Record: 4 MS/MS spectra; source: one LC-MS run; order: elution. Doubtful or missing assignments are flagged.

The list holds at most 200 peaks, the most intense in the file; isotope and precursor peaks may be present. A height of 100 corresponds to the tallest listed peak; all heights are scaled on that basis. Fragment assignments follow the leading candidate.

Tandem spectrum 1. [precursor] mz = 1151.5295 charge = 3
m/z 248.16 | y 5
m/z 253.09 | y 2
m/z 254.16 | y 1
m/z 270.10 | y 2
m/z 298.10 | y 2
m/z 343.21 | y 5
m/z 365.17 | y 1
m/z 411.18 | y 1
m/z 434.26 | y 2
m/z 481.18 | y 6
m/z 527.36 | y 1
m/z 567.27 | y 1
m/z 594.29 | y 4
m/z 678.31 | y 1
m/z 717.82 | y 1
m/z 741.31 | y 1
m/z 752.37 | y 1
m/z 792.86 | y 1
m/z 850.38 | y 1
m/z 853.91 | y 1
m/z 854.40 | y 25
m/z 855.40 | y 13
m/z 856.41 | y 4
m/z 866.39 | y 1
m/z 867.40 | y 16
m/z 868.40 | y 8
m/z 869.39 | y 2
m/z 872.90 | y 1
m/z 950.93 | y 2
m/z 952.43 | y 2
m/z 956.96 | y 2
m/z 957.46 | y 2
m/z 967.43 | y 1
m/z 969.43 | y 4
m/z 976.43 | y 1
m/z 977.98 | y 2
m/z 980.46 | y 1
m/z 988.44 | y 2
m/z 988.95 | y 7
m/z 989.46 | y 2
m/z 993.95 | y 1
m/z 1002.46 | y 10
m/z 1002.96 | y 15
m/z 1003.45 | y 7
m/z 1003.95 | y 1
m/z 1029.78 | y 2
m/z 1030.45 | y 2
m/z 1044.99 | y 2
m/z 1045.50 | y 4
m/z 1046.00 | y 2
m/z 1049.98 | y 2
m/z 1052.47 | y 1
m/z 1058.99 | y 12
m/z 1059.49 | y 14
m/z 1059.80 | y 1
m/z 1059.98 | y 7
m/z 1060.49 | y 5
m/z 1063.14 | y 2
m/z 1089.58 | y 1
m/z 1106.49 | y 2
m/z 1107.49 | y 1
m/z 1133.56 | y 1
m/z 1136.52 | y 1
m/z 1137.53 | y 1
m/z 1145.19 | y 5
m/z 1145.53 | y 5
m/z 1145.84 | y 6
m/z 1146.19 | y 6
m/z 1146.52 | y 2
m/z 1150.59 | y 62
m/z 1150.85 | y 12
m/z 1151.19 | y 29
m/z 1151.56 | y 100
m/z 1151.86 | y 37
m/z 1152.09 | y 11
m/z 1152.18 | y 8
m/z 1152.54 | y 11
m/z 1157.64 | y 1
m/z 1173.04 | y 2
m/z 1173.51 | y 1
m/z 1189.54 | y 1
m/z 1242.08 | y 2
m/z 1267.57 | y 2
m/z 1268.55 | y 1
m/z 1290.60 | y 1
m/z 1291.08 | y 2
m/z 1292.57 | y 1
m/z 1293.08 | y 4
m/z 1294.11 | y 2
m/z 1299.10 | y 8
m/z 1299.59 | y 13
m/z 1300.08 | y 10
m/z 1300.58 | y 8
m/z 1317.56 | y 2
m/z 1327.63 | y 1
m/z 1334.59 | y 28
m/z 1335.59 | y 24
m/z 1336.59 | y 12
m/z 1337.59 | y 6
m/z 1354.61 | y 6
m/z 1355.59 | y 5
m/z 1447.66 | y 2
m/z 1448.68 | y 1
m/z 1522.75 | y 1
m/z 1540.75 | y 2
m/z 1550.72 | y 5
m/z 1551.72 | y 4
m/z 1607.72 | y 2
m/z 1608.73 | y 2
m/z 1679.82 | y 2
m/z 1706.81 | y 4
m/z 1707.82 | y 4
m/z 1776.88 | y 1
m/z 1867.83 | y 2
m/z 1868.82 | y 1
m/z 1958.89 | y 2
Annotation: 248.16 [y2 +TK], 434.26 [y4 +SV], 594.29 [y5 +C(cam)], 854.40 [y7 +PY], 969.43 [y8 +D], 1106.49 [y9 +H], 1334.59 [y11 +PM], 1447.66 [y12 +I], 792.86 [y13(2+) +H], 872.90 [y14(2+) +C(cam)], 950.93 [y16(2+) +GV], 1292.57 [y23(2+)], 254.16 [b2 +RP], 752.37 [b6], 867.40 [b7 +D], 1052.47 [b9 +GQ], 1267.57 [b11 +TN], 1354.61 [b12 +S], 1550.72 [b14 +PV], 1607.72 [b15 +G], 1706.81 [b16 +V], 853.91 [b16(2+)], 1002.46 [b18(2+) +C(cam)H], 1058.99 [b19(2+) +I], 1173.04 [b21(2+) +PM], 1299.10 [b23(2+) +HD], 1317.56 [y11-17], 850.38 [b7-17], 1136.52 [b10-17], 717.82 [b13-17(2+)], 993.95 [b18-17(2+)], 1049.98 [b19-18(2+)], 1145.19 [parent-17(3+)], 253.09 [int HD], 270.10 [int C(cam)H-28], 298.10 [int C(cam)H], 411.18 [int C(cam)HI], 481.18 [int PMHD], 855.40 [y7 M+1], 856.41 [y7 M+2], 868.40 [b7 M+1], 1002.96 [b18(2+) M+1], 1003.45 [b18(2+) M+2], 1003.95 [b18(2+) M+3], 1059.49 [b19(2+) M+1], 1059.98 [b19(2+) M+2], 1060.49 [b19(2+) M+3], 1107.49 [y9 M+1], 1137.53 [b10-17 M+1], 1145.53 [parent-17(3+) M+1], 1293.08 [y23(2+) M+1], 1299.59 [b23(2+) M+1], 1300.08 [b23(2+) M+2], 1300.58 [b23(2+) M+3], 1335.59 [y11 M+1], 1336.59 [y11 M+2], 1337.59 [y11 M+3], 1551.72 [b14 M+1], 1608.73 [b15 M+1], 1707.82 [b16 M+1]
Likeliest peptide: RPSTFYDGQTNSPVGVC(cam)HIPMHDPYC(cam)SVTK isolated at M+2 (very high, 99%)

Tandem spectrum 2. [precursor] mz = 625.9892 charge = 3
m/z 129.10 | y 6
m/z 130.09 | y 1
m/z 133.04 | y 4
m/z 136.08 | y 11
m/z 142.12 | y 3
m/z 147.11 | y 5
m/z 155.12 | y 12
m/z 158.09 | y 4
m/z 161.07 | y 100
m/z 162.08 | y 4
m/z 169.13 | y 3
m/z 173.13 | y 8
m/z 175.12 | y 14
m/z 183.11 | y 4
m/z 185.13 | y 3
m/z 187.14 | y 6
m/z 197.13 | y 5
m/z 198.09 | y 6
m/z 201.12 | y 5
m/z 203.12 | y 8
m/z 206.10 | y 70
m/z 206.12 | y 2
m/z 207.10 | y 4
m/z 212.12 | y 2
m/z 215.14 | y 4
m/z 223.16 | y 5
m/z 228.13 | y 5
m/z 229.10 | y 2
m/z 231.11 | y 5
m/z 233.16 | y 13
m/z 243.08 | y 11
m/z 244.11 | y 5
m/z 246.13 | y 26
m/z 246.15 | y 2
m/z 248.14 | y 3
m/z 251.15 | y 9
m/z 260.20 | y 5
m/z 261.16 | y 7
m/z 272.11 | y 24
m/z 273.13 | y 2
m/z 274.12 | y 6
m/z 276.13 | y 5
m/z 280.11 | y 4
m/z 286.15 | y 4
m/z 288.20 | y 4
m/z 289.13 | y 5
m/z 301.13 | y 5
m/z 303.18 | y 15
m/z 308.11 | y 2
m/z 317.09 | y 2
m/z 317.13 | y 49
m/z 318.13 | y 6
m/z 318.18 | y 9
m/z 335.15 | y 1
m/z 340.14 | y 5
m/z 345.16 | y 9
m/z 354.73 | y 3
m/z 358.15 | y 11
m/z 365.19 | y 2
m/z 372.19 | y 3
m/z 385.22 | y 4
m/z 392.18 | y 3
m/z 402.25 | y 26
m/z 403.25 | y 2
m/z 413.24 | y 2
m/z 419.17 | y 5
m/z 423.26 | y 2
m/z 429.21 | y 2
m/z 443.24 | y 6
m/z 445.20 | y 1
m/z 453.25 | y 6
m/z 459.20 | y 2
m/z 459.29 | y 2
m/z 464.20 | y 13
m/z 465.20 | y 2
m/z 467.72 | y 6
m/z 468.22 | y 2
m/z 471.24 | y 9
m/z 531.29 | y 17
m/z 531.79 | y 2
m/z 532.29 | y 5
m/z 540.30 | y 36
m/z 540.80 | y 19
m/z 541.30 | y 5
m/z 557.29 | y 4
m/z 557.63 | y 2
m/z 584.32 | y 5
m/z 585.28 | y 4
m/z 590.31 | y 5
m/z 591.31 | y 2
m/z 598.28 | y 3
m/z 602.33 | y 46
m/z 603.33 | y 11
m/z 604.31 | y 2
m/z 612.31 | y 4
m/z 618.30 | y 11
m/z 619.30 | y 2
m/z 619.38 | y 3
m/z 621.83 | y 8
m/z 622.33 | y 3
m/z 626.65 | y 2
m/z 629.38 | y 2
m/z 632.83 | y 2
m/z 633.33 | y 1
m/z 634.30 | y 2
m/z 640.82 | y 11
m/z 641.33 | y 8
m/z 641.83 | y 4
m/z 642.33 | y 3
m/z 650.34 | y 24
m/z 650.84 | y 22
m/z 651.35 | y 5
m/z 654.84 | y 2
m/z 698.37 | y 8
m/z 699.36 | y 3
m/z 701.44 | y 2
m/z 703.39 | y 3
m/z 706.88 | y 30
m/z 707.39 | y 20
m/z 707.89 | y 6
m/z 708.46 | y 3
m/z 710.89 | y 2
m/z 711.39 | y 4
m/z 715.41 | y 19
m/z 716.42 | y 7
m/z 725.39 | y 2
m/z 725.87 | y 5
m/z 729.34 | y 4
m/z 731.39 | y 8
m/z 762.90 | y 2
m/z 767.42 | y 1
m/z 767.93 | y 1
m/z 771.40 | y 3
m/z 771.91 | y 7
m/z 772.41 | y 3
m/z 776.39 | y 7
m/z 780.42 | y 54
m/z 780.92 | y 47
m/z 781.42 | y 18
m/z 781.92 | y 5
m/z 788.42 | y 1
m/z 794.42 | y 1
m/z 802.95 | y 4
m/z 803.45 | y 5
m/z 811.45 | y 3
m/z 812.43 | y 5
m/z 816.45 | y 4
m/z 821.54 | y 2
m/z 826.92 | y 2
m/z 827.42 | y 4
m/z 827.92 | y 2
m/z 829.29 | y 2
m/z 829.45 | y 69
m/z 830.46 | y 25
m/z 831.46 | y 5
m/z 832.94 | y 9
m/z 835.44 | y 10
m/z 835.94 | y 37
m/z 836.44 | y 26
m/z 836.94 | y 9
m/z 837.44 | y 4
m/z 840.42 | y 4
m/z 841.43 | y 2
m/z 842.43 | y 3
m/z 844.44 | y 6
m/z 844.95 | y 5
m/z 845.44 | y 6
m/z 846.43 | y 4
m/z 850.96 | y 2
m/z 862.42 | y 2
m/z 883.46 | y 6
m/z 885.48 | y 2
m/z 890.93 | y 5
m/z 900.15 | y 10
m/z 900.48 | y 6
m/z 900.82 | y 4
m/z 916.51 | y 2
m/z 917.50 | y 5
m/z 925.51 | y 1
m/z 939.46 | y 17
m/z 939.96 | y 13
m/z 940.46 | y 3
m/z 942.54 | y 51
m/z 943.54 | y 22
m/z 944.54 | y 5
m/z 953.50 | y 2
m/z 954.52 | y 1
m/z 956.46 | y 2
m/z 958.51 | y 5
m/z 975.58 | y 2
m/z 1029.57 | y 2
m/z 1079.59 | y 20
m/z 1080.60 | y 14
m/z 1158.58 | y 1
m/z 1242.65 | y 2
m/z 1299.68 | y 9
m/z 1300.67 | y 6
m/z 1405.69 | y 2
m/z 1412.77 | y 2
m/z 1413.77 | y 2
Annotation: 175.12 [y1 +R], 246.15 [y2 +A], 303.18 [y3 +G], 402.25 [y4 +V], 531.29 [y5 +E], 602.33 [y6 +A], 715.41 [y7 +I], 829.45 [y8 +N], 942.54 [y9 +L], 1079.59 [y10 +H], 540.30 [y10(2+)], 1242.65 [y11 +Y], 621.83 [y11(2+)], 1299.68 [y12 +G], 650.34 [y12(2+)], 1412.77 [y13 +L], 706.88 [y13(2+)], 780.42 [y14(2+) +F], 844.44 [y15(2+) +Q], 317.13 [b2 +(cam)-MQ], 464.20 [b3 +F], 634.30 [b5 +LG], 467.72 [b7(2+) +YH], 158.09 [y1-17], 286.15 [y3-17], 385.22 [y4-17], 584.32 [y6-18], 811.45 [y8-18], 812.43 [y8-17], 925.51 [y9-17], 771.91 [y14-17(2+)], 835.44 [y15-18(2+)], 835.94 [y15-17(2+)], 459.20 [b7-17(2+)], 842.43 [b15-18(2+)], 161.07 [a1], 289.13 [a2], 185.13 [int IA], 223.16 [int HL-28], 228.13 [int LN], 233.16 [int FL-28], 248.14 [int QF-28], 251.15 [int HL], 261.16 [int FL], 273.13 [int YH-28], 276.13 [int QF], 301.13 [int YH], 318.18 [int FLG], 358.15 [int GYH], 365.19 [int HLN], 413.24 [int IAEV], 471.24 [int LGYH], 136.08 [Imm-Y], 162.08 [a1 M+1], 318.13 [b2 M+1], 403.25 [y4 M+1], 465.20 [b3 M+1], 468.22 [b7(2+) M+1], 532.29 [y5 M+1], 540.80 [y10(2+) M+1], 541.30 [y10(2+) M+2], 603.33 [y6 M+1], 622.33 [y11(2+) M+1], 650.84 [y12(2+) M+1], 651.35 [y12(2+) M+2], 707.39 [y13(2+) M+1], 707.89 [y13(2+) M+2], 716.42 [y7 M+1], 772.41 [y14-17(2+) M+1], 780.92 [y14(2+) M+1], 781.42 [y14(2+) M+2], 781.92 [y14(2+) M+3], 830.46 [y8 M+1], 831.46 [y8 M+2], 836.44 [y15-17(2+) M+1], 836.94 [y15-17(2+) M+2], 837.44 [y15-17(2+) M+3], 844.95 [y15(2+) M+1], 943.54 [y9 M+1], 944.54 [y9 M+2], 1080.60 [y10 M+1], 1300.67 [y12 M+1], 1413.77 [y13 M+1]
Likeliest peptide: (cam)-MQFLGYHLNIAEVGAR (moderate, 75%); M(cam)QFLGYHLNIAEVGAR (very low, 10%)
The site of the modification is ambiguous.

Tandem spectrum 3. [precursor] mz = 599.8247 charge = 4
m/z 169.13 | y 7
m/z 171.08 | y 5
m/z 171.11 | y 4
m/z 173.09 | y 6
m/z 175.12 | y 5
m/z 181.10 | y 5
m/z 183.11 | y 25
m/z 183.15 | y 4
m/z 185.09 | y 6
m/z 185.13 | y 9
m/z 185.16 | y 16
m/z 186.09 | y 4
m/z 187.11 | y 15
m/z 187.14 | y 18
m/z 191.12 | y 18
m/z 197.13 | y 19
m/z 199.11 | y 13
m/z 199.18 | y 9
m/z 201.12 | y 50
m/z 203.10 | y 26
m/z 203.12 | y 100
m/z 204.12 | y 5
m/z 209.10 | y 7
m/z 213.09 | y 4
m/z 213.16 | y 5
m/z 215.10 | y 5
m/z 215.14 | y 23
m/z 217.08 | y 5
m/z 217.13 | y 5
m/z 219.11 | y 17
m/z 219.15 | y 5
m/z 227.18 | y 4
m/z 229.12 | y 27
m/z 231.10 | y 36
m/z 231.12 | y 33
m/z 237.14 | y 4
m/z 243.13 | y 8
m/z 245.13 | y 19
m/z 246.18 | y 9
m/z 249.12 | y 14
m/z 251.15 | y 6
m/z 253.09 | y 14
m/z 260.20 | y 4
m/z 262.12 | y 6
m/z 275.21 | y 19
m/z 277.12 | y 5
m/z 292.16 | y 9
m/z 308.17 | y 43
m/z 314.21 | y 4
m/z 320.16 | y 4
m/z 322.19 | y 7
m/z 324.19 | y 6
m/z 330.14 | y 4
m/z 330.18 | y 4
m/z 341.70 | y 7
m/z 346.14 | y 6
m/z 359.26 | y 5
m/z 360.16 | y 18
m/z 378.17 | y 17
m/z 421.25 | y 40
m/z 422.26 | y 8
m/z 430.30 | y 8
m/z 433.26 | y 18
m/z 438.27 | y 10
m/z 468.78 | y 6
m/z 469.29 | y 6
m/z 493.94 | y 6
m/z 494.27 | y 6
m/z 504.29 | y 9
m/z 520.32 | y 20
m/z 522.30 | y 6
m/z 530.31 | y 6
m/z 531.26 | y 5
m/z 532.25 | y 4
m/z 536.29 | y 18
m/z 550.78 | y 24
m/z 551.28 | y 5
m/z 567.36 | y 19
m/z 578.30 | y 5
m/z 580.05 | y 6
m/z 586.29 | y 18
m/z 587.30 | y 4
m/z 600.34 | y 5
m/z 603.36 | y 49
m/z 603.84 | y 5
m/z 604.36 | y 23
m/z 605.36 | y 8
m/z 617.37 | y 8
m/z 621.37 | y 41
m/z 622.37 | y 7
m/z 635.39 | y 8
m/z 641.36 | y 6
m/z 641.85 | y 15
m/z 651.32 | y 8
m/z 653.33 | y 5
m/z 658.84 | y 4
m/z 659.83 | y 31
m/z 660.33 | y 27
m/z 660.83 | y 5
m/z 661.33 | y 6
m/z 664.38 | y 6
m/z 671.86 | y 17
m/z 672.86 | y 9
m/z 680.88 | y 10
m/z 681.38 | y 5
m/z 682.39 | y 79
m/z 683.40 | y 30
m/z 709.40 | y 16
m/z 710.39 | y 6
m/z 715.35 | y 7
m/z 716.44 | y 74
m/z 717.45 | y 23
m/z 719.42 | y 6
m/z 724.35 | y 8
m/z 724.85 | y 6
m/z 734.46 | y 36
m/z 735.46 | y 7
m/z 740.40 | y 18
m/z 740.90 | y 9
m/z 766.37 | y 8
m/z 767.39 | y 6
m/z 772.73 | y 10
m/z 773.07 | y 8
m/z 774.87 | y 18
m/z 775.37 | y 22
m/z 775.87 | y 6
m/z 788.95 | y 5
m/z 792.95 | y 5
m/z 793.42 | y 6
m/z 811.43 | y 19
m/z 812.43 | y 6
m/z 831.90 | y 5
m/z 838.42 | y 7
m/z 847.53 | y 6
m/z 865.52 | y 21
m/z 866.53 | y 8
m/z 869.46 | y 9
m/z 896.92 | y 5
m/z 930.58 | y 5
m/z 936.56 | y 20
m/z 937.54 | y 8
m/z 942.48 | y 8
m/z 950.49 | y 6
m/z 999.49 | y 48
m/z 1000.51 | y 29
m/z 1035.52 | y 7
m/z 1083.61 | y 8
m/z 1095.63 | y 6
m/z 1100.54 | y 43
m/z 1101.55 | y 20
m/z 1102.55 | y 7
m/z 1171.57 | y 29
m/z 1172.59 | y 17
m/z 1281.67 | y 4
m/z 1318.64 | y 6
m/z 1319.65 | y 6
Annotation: 275.21 [y2 +KK], 438.27 [y3 +Y], 682.39 [y5 +PF], 341.70 [y5(2+)], 811.43 [y6 +E], 942.48 [y7 +M], 999.49 [y8 +G], 1100.54 [y9 +T], 550.78 [y9(2+)], 1171.57 [y10 +A], 586.29 [y10(2+)], 1318.64 [y11 +F], 659.83 [y11(2+)], 724.35 [y12(2+) +E], 774.87 [y13(2+) +T], 171.11 [b2 +VA], 308.17 [b3 +H], 421.25 [b4 +I], 520.32 [b5 +V], 621.37 [b6 +T], 734.46 [b7 +I], 793.42 [y6-18], 651.32 [y11-17(2+)], 715.35 [y12-18(2+)], 603.36 [b6-18], 716.44 [b7-18], 930.58 [b9-18], 530.31 [b10-18(2+)], 603.84 [b11-18(2+)], 173.09 [int AT], 183.11 [int VT-18], 185.16 [int IV-28], 187.14 [int TI-28], 191.12 [int FA-28], 197.13 [int TI-18], 199.18 [int IL-28], 201.12 [int VT], 203.10 [int TE-28], 209.10 [int AH], 213.09 [int TE-18], 213.16 [int IV], 215.14 [int TI], 217.13 [int PF-28], 219.11 [int FA], 227.18 [int IL], 231.10 [int TE], 245.13 [int PF], 249.12 [int EF-28], 251.15 [int HI], 277.12 [int EF], 292.16 [int YK], 314.21 [int IVT], 320.16 [int FAT], 322.19 [int AHI], 360.16 [int TEF-18], 378.17 [int TEF], 536.29 [int PFYK], 422.26 [b4 M+1], 551.28 [y9(2+) M+1], 622.37 [b6 M+1], 660.33 [y11(2+) M+1], 683.40 [y5 M+1], 717.45 [b7-18 M+1], 724.85 [y12(2+) M+1], 735.46 [b7 M+1], 775.37 [y13(2+) M+1], 1101.55 [y9 M+1], 1319.65 [y11 M+1]
Likeliest peptide: VAHIVTILTEFATGMEPFYKK isolated at M+1 (very high, 99%)

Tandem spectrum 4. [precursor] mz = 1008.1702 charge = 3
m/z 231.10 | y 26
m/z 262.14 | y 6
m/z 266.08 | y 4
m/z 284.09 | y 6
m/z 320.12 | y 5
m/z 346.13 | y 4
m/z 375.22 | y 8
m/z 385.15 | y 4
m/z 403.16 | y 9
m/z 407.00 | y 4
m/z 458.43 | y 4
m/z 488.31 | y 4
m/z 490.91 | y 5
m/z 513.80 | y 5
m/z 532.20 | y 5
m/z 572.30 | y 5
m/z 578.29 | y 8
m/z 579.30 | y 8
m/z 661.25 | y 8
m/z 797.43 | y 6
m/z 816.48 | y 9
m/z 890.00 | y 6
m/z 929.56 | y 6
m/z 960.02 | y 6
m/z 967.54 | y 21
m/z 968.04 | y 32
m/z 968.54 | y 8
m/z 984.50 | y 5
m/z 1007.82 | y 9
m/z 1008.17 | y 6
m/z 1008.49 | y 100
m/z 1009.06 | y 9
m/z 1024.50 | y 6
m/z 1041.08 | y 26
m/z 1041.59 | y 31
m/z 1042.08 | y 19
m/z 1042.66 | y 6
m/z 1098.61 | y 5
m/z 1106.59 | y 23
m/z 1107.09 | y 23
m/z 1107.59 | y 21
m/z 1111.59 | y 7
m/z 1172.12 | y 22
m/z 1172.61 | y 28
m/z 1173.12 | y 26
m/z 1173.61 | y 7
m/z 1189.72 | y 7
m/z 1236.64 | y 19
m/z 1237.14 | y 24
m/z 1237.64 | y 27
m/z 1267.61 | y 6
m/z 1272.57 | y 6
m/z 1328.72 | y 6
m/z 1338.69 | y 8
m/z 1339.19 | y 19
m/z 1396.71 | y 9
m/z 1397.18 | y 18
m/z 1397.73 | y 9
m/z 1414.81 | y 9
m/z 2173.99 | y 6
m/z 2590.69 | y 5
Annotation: 262.14 [y2 +DK], 375.22 [y3 +L], 488.31 [y4 +L], 816.48 [y7 +TNL], 929.56 [y8 +L], 1042.66 [y9 +L], 1189.72 [y10 +F], 967.54 [y17(2+)], 1041.08 [y18(2+) +F], 1106.59 [y19(2+) +M], 1172.12 [y20(2+) +M], 1236.64 [y21(2+) +E], 1338.69 [y23(2+) +GF], 231.10 [b2 +TE], 346.13 [b3 +D], 1267.61 [b22(2+)], 532.20 [b5-18], 661.25 [b6-18], 320.12 [int DGF], 968.04 [y17(2+) M+1], 1107.09 [y19(2+) M+1], 1107.59 [y19(2+) M+2], 1172.61 [y20(2+) M+1], 1173.12 [y20(2+) M+2], 1237.14 [y21(2+) M+1], 1237.64 [y21(2+) M+2], 1339.19 [y23(2+) M+1]
Likeliest peptide: TEDGFEMMFGVNHLSHFLLTNLLLDK isolated at M+1 (very high, 99%)

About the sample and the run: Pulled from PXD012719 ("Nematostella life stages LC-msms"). Source species: Nematostella vectensis. The enzyme used for digestion was trypsin. Acquisition details: instrument Q Exactive, fragmentation HCD.